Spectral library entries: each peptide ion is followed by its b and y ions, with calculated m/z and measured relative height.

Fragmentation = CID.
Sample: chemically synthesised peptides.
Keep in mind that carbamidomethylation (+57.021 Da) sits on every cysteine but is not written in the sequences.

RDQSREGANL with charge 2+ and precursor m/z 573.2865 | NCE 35
(507.739,1.00)[b_9(2+)] (874.438,0.31)[y_8] (272.135,0.28)[b_2] (386.688,0.19)[b_6(2+)] (450.718,0.07)[b_8(2+)]
(322.167,0.06)[b_5(2+)] (989.465,0.06)[y_9] (400.194,0.03)[b_3] (415.199,0.03)[b_7(2+)] (487.226,0.03)[b_4]
(746.379,0.03)[y_7] (246.145,0.02)[y_2] (495.236,0.02)[y_9(2+)] (643.327,0.02)[b_5]

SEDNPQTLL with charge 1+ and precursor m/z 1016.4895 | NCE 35
(885.395,1.00)[b_8] (571.345,0.26)[y_5] (772.311,0.18)[b_7] (671.263,0.07)[b_6] (543.205,0.03)[b_5]
(685.388,0.03)[y_6] (446.152,0.02)[b_4] (800.415,0.01)[y_7]

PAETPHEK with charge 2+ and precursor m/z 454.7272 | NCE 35
(740.357,1.00)[y_6] (811.394,0.55)[y_7] (510.267,0.46)[y_4] (611.315,0.43)[y_5] (169.097,0.42)[b_2]
(298.140,0.28)[b_3] (381.674,0.27)[b_7(2+)] (399.187,0.21)[b_4] (413.214,0.15)[y_3] (633.299,0.15)[b_6]
(406.201,0.12)[y_7(2+)] (762.342,0.12)[b_7] (276.155,0.11)[y_2] (147.113,0.09)[y_1] (317.153,0.07)[b_6(2+)]
(370.682,0.06)[y_6(2+)] (496.240,0.06)[b_5] (306.161,0.02)[y_5(2+)]

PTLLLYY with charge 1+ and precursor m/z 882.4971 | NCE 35
(701.423,1.00)[b_6] (538.360,0.53)[b_5] (425.276,0.29)[b_4] (312.192,0.10)[b_3] (345.145,0.03)[y_2]
(458.229,0.03)[y_3] (571.313,0.03)[y_4] (684.397,0.03)[y_5]

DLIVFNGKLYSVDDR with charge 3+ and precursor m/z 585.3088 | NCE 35
(763.404,1.00)[y_13(2+)] (706.862,0.66)[y_12(2+)] (657.328,0.28)[y_11(2+)] (342.202,0.14)[b_3] (229.118,0.12)[b_2]
(591.273,0.11)[y_5] (754.337,0.11)[y_6] (441.271,0.08)[b_4] (504.241,0.07)[y_4] (1000.583,0.06)[b_9]
(405.173,0.05)[y_3] (377.672,0.04)[y_6(2+)] (526.772,0.04)[y_9(2+)] (290.146,0.03)[y_2] (625.843,0.03)[b_11(2+)]
(296.140,0.02)[y_5(2+)] (500.795,0.02)[b_9(2+)] (675.377,0.02)[b_12(2+)] (887.499,0.02)[b_8] (867.421,0.01)[y_7]
(1163.646,0.01)[b_10]

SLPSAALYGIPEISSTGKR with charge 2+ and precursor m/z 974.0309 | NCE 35
(873.973,1.00)[y_17(2+)] (1144.632,0.75)[y_11] (1307.695,0.53)[y_12] (748.431,0.23)[y_7] (1087.611,0.17)[y_10]
(1420.779,0.16)[y_13] (635.347,0.11)[y_6] (860.451,0.11)[b_9] (1491.817,0.08)[y_14] (803.430,0.06)[b_8]
(930.515,0.06)[y_18(2+)] (746.412,0.05)[y_14(2+)] (640.366,0.04)[b_7] (781.930,0.04)[y_15(2+)] (548.315,0.03)[y_5]
(710.893,0.03)[y_13(2+)] (877.474,0.03)[y_8] (461.283,0.02)[y_4] (527.282,0.02)[b_6] (654.351,0.02)[y_12(2+)]
(825.446,0.02)[y_16(2+)] (1312.715,0.02)[b_13] (1649.886,0.02)[y_16] (360.235,0.01)[y_3] (1199.631,0.01)[b_12]
(1562.854,0.01)[y_15]

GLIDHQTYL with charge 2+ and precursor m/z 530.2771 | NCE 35
(928.452,1.00)[b_8] (464.730,0.98)[b_8(2+)] (765.389,0.79)[b_7] (295.165,0.51)[y_2] (445.224,0.18)[y_7(2+)]
(501.766,0.18)[y_8(2+)] (776.357,0.13)[y_6] (889.441,0.13)[y_7] (664.341,0.08)[b_6] (399.224,0.07)[b_4]
(171.113,0.03)[b_2] (284.197,0.03)[b_3] (383.198,0.03)[b_7(2+)] (396.213,0.03)[y_3] (661.330,0.03)[y_5]

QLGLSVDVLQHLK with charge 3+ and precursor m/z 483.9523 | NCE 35
(519.801,1.00)[y_9(2+)] (604.854,0.68)[y_11(2+)] (369.237,0.11)[y_6(2+)] (476.285,0.11)[y_8(2+)] (397.256,0.07)[y_3]
(426.751,0.07)[y_7(2+)] (576.343,0.07)[y_10(2+)] (638.398,0.07)[y_5] (525.314,0.04)[y_4]

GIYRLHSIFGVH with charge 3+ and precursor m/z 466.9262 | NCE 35
(614.833,1.00)[y_10(2+)] (398.709,0.99)[y_7(2+)] (370.714,0.50)[b_6(2+)] (414.230,0.47)[b_7(2+)] (622.351,0.47)[b_11(2+)]
(572.319,0.36)[y_5] (572.817,0.33)[b_10(2+)] (156.077,0.32)[y_1] (455.251,0.31)[y_8(2+)] (459.235,0.29)[y_4]
(659.351,0.29)[y_6] (544.306,0.10)[b_9(2+)] (603.361,0.09)[b_5] (740.420,0.09)[b_6] (312.167,0.07)[y_3]
(533.301,0.07)[y_9(2+)] (671.375,0.06)[y_11(2+)] (171.113,0.05)[b_2] (330.179,0.05)[y_6(2+)] (490.277,0.05)[b_4]
(156.587,0.04)[y_3(2+)] (255.145,0.03)[y_2] (334.176,0.03)[b_3] (245.642,0.02)[b_4(2+)] (286.663,0.02)[y_5(2+)]
(302.184,0.02)[b_5(2+)] (470.772,0.02)[b_8(2+)]

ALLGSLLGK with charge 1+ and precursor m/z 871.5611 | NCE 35
(555.350,1.00)[b_6] (687.440,0.85)[y_7] (574.356,0.62)[y_6] (668.434,0.40)[b_7] (317.218,0.31)[y_3]
(442.266,0.25)[b_5] (725.456,0.22)[b_8] (430.302,0.18)[y_4] (517.334,0.18)[y_5] (355.234,0.13)[b_4]
(298.213,0.07)[b_3]

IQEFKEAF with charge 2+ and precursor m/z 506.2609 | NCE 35
(770.372,1.00)[y_6] (242.150,0.30)[b_2] (846.436,0.30)[b_7] (641.329,0.22)[y_5] (423.721,0.15)[b_7(2+)]
(371.193,0.13)[b_3] (166.086,0.12)[y_1] (449.719,0.10)[y_7(2+)] (494.261,0.08)[y_4] (898.430,0.05)[y_7]
(775.398,0.04)[b_6] (237.123,0.02)[y_2] (518.261,0.02)[b_4] (646.356,0.02)[b_5]

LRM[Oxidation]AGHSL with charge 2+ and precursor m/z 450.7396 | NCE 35
(385.192,1.00)[b_7(2+)] (341.676,0.49)[b_6(2+)] (394.198,0.39)[y_7(2+)] (682.345,0.22)[b_6] (219.134,0.15)[y_2]
(545.286,0.07)[b_5] (356.193,0.02)[y_3] (488.265,0.02)[b_4]